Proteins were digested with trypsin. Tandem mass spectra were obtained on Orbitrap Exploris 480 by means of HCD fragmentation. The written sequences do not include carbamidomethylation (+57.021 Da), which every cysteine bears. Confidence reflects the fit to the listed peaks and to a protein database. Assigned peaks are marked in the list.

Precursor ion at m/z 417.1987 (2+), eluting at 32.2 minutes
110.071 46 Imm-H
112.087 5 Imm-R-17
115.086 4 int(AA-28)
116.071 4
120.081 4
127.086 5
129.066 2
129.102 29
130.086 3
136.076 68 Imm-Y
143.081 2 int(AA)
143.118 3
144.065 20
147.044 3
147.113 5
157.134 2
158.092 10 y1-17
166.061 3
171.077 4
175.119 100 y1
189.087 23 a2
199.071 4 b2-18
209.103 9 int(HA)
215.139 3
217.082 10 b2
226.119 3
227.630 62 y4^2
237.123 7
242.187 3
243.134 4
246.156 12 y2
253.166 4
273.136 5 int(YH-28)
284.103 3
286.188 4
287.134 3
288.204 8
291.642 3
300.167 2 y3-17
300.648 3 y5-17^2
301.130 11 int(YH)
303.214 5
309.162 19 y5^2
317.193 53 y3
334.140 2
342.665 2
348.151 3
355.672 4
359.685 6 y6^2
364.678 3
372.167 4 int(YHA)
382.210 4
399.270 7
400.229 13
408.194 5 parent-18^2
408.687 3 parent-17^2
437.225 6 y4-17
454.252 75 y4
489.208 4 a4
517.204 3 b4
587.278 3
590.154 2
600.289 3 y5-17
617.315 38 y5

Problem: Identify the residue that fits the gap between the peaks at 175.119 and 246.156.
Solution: The gap amounts to 71.037; the matching residue is alanine (A) at residue mass 71.037.

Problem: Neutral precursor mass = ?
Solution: The calculation (m/z − 1.00728) × 2 returns 832.383 Da.

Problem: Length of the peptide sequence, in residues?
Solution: Number of residues: 7.

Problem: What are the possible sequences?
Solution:
* DTYHAAR (confidence 0.99)

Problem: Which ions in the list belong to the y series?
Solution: y1, y2, y3, y4, y5 and y6.

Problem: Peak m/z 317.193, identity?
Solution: At m/z 317.193: y3, corresponding to the last 3 residues (AAR), charge 1+.

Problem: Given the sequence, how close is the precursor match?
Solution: With a calculated m/z of 417.1987, the error comes to +0.1 ppm.

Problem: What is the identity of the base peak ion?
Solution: The peak at m/z 175.119 comes from y1, that is, the last residue (R), charge 1+.